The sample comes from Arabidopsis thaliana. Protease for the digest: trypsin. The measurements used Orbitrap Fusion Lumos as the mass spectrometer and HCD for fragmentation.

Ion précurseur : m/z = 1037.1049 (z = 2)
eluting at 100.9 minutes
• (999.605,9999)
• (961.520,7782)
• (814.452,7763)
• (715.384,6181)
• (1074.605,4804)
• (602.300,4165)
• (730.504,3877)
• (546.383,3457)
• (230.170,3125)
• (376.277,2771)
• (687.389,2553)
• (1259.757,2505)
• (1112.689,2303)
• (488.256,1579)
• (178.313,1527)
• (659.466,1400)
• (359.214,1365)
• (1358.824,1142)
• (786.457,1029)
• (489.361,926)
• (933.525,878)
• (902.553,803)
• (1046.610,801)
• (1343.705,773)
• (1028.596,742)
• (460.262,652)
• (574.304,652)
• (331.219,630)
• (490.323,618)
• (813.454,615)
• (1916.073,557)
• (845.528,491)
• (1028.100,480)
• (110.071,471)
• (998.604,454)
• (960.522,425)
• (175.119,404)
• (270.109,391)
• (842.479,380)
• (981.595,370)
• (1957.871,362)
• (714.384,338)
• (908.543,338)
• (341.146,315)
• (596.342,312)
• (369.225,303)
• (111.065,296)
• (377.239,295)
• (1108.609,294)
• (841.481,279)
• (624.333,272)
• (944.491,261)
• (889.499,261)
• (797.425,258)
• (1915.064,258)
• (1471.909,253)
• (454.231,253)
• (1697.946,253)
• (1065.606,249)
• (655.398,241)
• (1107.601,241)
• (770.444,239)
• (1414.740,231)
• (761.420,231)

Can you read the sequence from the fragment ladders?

Precursor at m/z 1037.1049 and 2+, hence neutral mass 2072.195 Da.

For the y series, read from the C-terminus and start from water plus a proton (19.018):
y1 376.277: +357.259 = K(+229.16)
y2 489.361: +113.084 = L/I
y3 546.383: +57.022 = G
y4 659.466: +113.083 = L/I
y5 730.504: +71.038 = A
y6 845.528: +115.024 = D
y7 902.553: +57.025 = G
y8 999.605: +97.052 = P
y9 1112.689: +113.084 = L/I
y10 1259.757: +147.068 = F
y11 1358.824: +99.067 = V
y12 1471.909: +113.085 = L/I
Remainder from the last y ion to MH+: 601.29 = an unread stretch

In the b series, reading runs from the N-terminus and begins at a proton (1.007):
b1 359.214: +358.207 = E with the terminal +229.16
b2 488.256: +129.042 = E
b3 602.300: +114.044 = N
b4 715.384: +113.084 = L/I
b5 814.452: +99.068 = V
b6 961.520: +147.068 = F
b7 1074.605: +113.085 = L/I
b(n) 1343.705: +269.100 = an unread stretch
b(n) 1414.740: +71.035 = A
b(n) 1697.946: +283.206 = an unread stretch
Difference between MH+ less water and the last b ion: 357.25 = K(+229.16)

Assigned peptide (tmt)-EENLVFLPGDALGLK(tmt), theoretical mass 2072.192 Da. The steps do not tell L from I, so the letters chosen there are not shown by the ladders.

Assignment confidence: very high
Identified fragments:
999.605,y8
961.520,b6
814.452,b5
715.384,b4
1074.605,b7
602.300,b3
730.504,y5
546.383,y3
230.170,tag ion
376.277,y1
687.389,a4
1259.757,y10
1112.689,y9
488.256,b2
659.466,y4
359.214,b1
1358.824,y11
786.457,a5
489.361,y2
933.525,a6
902.553,y7
1046.610,a7
1343.705,b10
1028.596,parent-NH3²⁺
460.262,a2
574.304,a3
331.219,a1
845.528,y6
1028.100,parent-H2O²⁺
270.109,int PGD
981.595,y8-H2O
341.146,int PGDA
944.491,b6-NH3
797.425,b5-NH3
1471.909,y12
454.231,int PGDAL
1697.946,b14
1414.740,b11